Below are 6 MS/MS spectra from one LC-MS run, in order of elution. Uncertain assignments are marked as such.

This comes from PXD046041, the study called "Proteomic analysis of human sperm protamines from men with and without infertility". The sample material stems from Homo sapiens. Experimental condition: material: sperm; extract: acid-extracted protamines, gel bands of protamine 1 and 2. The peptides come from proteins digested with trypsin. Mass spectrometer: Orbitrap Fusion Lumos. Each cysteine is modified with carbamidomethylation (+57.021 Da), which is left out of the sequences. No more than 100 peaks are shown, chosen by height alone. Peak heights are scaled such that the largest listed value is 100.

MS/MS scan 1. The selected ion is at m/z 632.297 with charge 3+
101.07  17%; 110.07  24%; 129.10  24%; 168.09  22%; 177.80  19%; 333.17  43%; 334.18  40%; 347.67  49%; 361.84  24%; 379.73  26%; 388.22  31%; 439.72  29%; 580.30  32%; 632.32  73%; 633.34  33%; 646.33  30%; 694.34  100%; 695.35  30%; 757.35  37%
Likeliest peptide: HRGTQNPSQDQGNSPSGK
Confidence in the match: tentative, 60%
Other contenders: none in contention
Observed mass: 1893.869 Da
Peak labels: 101.07: Imm-Q, 110.07: Imm-H, 129.10: y(1)-H2O, 347.67: b(6)++, 388.22: y(4), 439.72: b(8)++, 580.30: b(5), 646.33: y(7), 694.34: b(6), 757.35: y(8)-NH3

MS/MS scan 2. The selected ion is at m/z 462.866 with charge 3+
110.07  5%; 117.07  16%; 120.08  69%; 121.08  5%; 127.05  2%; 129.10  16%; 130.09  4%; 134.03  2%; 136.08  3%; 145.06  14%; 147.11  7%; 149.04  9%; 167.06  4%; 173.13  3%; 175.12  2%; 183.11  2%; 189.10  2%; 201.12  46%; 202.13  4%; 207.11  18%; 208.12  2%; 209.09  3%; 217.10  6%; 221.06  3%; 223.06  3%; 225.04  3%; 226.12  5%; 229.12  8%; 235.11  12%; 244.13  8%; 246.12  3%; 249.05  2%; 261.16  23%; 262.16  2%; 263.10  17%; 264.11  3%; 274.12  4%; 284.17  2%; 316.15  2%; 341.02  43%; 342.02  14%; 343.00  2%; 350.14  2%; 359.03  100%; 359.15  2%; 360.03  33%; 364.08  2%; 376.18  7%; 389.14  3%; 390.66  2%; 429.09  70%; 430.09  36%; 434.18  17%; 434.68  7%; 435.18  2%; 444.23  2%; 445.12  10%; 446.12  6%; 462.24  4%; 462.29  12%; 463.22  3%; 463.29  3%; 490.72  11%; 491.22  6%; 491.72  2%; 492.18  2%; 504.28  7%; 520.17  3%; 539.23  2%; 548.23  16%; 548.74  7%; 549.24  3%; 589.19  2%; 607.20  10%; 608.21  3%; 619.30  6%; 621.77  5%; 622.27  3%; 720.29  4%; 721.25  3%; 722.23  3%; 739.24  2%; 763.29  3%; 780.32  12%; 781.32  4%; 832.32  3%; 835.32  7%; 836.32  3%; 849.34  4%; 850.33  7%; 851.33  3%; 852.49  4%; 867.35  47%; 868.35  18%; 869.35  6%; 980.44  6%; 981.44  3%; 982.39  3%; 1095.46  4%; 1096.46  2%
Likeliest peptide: not identified
Observed mass: 1385.576 Da

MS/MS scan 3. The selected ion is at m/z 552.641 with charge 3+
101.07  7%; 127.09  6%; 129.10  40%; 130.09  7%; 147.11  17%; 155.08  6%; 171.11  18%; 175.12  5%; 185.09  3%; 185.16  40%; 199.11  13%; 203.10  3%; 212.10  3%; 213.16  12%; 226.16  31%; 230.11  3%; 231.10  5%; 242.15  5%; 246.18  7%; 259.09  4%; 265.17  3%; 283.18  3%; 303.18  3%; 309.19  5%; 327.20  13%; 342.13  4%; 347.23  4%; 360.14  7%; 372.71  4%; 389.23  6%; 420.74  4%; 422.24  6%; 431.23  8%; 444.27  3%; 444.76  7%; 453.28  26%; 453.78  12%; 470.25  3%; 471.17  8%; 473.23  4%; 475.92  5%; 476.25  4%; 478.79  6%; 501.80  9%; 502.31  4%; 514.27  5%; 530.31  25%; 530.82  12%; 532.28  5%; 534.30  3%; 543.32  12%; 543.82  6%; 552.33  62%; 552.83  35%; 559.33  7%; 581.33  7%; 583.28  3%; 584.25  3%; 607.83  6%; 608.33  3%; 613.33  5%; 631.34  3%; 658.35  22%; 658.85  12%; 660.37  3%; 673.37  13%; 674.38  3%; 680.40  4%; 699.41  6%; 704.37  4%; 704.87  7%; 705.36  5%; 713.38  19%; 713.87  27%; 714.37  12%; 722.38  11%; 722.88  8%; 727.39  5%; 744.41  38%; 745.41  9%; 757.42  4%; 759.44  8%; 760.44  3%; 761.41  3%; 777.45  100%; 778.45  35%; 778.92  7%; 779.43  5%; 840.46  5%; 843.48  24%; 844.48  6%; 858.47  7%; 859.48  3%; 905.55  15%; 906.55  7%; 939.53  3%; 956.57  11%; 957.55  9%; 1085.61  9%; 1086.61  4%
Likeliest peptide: VLQTEELVANKQQR
Confidence in the match: confident, 99%
Other contenders: none in contention
Elemental formula: C70H122N22O24 | Theoretical neutral mass: 1654.9002 Da | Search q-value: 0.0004 | Observed mass: 1654.901 Da
Peak labels: 101.07: Imm-Q, 175.12: y(1), 185.16: a(2), 213.16: b(2), 303.18: y(2), 342.13: internal TEE-H2O, 360.14: internal TEE, 372.71: y(6)++, 422.24: y(7)++, 431.23: y(3), 473.23: internal TEEL, 478.79: y(8)++, 534.30: y(9)-H2O++, 559.33: y(4), 607.83: y(10)++, 608.33: y(10)++ M+1, 658.35: y(11)++, 658.85: y(11)++ M+1, 673.37: y(5), 674.38: y(5) M+1, 713.38: y(12)-H2O++, 713.87: y(12)-NH3++, 714.37: y(12)-NH3++ M+1, 722.38: y(12)++, 722.88: y(12)++ M+1, 727.39: y(6)-NH3, 744.41: y(6), 745.41: y(6) M+1, 778.92: y(13)++, 779.43: y(13)++ M+1, 843.48: y(7), 844.48: y(7) M+1, 939.53: y(8)-NH3, 956.57: y(8), 1085.61: y(9), 1086.61: y(9) M+1

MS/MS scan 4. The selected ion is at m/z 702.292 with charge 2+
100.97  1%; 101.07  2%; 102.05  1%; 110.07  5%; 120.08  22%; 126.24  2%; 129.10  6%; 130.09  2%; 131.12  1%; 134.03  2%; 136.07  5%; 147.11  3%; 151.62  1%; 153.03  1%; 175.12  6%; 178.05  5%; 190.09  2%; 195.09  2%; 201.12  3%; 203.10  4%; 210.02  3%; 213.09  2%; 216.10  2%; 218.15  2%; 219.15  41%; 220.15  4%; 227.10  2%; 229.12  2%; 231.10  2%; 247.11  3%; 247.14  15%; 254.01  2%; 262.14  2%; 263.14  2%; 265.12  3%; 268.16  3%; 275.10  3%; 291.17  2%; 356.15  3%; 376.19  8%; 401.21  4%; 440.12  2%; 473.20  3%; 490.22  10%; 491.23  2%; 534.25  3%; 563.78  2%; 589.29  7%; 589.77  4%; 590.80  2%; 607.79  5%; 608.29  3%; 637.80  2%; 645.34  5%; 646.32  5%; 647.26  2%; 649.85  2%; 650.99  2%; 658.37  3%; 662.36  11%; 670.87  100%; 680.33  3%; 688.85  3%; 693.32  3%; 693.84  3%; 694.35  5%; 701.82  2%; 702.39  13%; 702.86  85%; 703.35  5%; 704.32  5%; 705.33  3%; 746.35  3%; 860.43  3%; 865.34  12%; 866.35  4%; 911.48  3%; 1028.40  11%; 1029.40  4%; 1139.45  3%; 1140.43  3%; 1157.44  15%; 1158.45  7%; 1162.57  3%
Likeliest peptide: no peptide assigned
Observed mass: 1402.569 Da

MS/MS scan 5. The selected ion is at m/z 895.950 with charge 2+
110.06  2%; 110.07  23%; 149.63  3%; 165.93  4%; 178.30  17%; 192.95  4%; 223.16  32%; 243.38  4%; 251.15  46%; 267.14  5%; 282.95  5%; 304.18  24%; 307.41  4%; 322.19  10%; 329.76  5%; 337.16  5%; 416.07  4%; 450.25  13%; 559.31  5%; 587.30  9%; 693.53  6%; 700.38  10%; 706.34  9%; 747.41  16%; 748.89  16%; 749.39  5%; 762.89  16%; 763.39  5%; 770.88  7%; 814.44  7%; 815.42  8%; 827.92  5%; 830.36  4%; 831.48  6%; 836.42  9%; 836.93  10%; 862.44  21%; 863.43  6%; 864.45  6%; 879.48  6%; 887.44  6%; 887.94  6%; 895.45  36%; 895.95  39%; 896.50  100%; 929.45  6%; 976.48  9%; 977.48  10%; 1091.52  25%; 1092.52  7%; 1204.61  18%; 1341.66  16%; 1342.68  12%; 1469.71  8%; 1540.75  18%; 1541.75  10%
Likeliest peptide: HLAQHLNN[Deamidated]DRNPLFT
Confidence in the match: leaning, 65%
Other contenders: HLAQHLN[Deamidated]NDRNPLFT [doubtful, 30%]
Observed mass: 1789.885 Da
Peak labels (best match): 110.07: Imm-H, 223.16: a(2), 251.15: b(2), 267.14: y(2), 304.18: b(3)-H2O, 322.19: b(3), 337.16: internal AQH, 450.25: b(4), 559.31: a(5), 587.30: b(5), 700.38: b(6), 706.34: b(12)++, 747.41: y(6), 762.89: b(13)++, 763.39: b(13)++ M+1, 770.88: y(13)++, 814.44: b(7), 827.92: b(14)-NH3++, 836.42: b(14)++, 836.93: b(14)++ M+1, 862.44: y(7), 887.44: prec-NH3++, 887.94: prec-NH3++ M+1, 895.95: prec++, 929.45: b(8), 977.48: y(8), 1091.52: y(9), 1204.61: y(10), 1341.66: y(11), 1469.71: y(12), 1540.75: y(13), 1541.75: y(13) M+1

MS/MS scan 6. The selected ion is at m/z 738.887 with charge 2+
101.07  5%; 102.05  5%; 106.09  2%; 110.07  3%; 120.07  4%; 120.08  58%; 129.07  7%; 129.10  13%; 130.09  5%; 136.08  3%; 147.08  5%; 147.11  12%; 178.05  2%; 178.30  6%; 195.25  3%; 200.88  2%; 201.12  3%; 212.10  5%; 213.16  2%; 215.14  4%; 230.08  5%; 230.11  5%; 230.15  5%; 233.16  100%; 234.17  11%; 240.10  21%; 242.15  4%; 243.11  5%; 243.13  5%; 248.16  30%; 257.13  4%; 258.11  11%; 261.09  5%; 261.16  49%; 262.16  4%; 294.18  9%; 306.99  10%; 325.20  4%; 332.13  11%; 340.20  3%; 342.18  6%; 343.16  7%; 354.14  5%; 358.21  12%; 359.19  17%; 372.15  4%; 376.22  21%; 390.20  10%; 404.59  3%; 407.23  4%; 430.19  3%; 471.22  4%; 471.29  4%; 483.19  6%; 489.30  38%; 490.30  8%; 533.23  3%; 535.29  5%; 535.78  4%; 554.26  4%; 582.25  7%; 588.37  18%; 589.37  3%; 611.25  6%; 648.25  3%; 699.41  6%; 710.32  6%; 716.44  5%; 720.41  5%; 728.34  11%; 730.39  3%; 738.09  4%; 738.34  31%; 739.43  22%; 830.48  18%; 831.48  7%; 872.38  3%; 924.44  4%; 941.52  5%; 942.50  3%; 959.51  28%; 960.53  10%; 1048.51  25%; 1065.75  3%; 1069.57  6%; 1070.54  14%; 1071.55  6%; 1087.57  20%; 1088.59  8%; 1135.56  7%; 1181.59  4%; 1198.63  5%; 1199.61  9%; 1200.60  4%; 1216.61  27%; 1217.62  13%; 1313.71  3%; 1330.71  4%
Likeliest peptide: FLEQQ[Deamidated]NQVLQTK
Confidence in the match: confident, 98%
Other contenders: none in contention
Elemental formula: C65H105N17O22 | Theoretical neutral mass: 1475.7620 Da | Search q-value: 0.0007 | Observed mass: 1475.759 Da
Peak labels: 101.07: Imm-Q, 102.05: Imm-E, 120.08: Imm-F, 129.10: y(1)-H2O, 130.09: y(1)-NH3, 147.11: y(1), 212.10: internal QT-H2O, 213.16: internal VL, 215.14: internal LE-CO, 230.11: internal QT, 230.15: y(2)-H2O, 233.16: a(2), 234.17: a(2) M+1, 240.10: internal EQ-H2O, 242.15: internal LQ, 243.11: internal NQ, 243.13: internal LE, 248.16: y(2), 258.11: internal EQ, 261.16: b(2), 262.16: b(2) M+1, 342.18: internal NQV, 358.21: y(3)-H2O, 359.19: y(3)-NH3, 372.15: internal QQ[Deamidated]N, 376.22: y(3), 390.20: b(3), 407.23: y(7)-NH3++, 471.22: internal Q[Deamidated]NQV, 471.29: y(4)-H2O, 489.30: y(4), 490.30: y(4) M+1, 535.29: y(9)-H2O++, 588.37: y(5), 589.37: y(5) M+1, 699.41: y(6)-NH3, 716.44: y(6), 830.48: y(7), 831.48: y(7) M+1, 872.38: b(7)-NH3, 941.52: y(8)-H2O, 942.50: y(8)-NH3, 959.51: y(8), 1069.57: y(9)-H2O, 1070.54: y(9)-NH3, 1071.55: y(9)-NH3 M+1, 1087.57: y(9), 1198.63: y(10)-H2O, 1199.61: y(10)-NH3, 1216.61: y(10)